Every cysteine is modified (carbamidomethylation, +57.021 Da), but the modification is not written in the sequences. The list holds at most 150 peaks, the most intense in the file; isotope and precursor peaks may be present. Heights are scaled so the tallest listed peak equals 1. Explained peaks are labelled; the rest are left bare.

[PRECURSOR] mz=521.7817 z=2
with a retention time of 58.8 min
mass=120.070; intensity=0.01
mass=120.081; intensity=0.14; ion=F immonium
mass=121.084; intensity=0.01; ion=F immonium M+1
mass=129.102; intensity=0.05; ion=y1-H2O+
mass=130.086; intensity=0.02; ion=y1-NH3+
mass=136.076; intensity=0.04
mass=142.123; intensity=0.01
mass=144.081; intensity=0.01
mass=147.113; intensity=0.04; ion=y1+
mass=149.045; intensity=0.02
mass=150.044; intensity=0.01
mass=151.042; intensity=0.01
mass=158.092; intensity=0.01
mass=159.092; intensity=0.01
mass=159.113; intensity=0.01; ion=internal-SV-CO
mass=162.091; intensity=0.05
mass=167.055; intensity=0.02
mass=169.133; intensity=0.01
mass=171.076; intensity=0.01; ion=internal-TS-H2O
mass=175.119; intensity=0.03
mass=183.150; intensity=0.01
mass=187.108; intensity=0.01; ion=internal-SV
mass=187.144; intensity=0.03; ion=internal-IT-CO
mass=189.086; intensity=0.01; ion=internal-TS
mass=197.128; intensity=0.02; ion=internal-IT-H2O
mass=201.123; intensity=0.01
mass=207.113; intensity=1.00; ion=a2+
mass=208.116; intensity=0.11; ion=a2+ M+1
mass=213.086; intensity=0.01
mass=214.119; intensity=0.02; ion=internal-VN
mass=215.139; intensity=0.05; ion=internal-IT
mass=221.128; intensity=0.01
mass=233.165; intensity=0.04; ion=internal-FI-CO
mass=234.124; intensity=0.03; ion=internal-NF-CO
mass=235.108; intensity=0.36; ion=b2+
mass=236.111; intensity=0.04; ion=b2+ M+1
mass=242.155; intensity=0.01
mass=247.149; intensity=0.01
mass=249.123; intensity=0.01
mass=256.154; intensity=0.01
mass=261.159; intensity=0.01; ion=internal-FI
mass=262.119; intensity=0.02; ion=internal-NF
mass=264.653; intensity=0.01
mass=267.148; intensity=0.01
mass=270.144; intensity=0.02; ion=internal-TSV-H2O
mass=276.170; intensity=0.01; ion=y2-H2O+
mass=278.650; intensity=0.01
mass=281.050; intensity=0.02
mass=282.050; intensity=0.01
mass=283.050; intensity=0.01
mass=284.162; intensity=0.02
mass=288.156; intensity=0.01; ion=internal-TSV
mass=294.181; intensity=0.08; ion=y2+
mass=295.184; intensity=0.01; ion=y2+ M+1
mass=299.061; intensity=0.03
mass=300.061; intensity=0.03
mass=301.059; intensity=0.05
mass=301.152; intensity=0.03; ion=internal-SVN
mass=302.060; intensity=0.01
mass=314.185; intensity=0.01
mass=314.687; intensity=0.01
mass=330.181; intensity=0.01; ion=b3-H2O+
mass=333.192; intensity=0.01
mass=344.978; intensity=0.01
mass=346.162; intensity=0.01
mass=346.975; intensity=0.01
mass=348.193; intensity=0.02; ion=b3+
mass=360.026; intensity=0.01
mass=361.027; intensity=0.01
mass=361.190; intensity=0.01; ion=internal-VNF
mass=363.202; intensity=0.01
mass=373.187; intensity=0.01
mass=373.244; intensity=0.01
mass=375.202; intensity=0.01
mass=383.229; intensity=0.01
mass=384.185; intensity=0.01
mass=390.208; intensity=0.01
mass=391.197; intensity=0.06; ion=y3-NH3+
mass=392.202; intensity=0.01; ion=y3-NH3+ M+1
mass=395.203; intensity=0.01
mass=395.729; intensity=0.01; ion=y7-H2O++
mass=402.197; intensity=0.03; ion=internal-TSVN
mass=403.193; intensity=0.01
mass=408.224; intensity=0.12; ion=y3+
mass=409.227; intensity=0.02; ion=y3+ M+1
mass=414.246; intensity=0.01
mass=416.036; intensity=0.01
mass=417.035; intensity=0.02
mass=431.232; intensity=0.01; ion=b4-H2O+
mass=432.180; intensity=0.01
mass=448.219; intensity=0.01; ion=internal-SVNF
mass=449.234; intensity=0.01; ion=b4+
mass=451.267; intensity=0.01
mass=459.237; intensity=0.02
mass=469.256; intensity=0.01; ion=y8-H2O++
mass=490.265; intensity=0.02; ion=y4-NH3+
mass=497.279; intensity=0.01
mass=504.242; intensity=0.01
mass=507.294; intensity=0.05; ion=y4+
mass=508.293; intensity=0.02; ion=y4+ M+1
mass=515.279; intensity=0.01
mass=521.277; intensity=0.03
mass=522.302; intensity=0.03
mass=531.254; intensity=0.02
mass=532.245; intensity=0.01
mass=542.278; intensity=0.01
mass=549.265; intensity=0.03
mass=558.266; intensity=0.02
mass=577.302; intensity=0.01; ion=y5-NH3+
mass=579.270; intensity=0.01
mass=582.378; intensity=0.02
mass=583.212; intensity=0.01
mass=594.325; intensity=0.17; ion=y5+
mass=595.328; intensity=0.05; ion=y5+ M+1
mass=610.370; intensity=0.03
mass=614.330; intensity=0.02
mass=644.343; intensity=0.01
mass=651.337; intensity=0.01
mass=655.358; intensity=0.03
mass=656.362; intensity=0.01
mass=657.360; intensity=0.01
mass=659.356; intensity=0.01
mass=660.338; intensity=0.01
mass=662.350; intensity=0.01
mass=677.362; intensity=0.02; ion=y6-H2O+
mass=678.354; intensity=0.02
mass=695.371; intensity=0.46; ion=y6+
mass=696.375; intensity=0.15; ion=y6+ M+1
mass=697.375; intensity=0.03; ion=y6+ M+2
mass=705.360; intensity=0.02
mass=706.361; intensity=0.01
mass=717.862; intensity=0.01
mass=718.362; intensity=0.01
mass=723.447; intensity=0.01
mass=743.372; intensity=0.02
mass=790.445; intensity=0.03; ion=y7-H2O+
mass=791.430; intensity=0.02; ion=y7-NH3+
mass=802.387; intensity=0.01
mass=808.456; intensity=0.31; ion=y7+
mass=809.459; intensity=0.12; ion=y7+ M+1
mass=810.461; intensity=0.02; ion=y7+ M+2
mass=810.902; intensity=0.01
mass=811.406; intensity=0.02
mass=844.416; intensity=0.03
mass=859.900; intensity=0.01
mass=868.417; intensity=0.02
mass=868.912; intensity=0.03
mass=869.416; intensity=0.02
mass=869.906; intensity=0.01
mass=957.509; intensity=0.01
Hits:
  SFITSVNFK: 99%
PTMs: none; Precursor mass error: -0.6 ppm; Matched intensity: 75%; Bond coverage: 7 of 8; Order taken from the database: S1-F2

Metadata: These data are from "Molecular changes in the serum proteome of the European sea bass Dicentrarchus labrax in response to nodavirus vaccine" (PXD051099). Sample organism: Dicentrarchus labrax. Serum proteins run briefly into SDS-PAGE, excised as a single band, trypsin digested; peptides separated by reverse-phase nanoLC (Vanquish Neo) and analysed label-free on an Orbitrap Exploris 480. Experimental condition: material: blood serum. Cleaved with trypsin. Instrument = Orbitrap Exploris 480.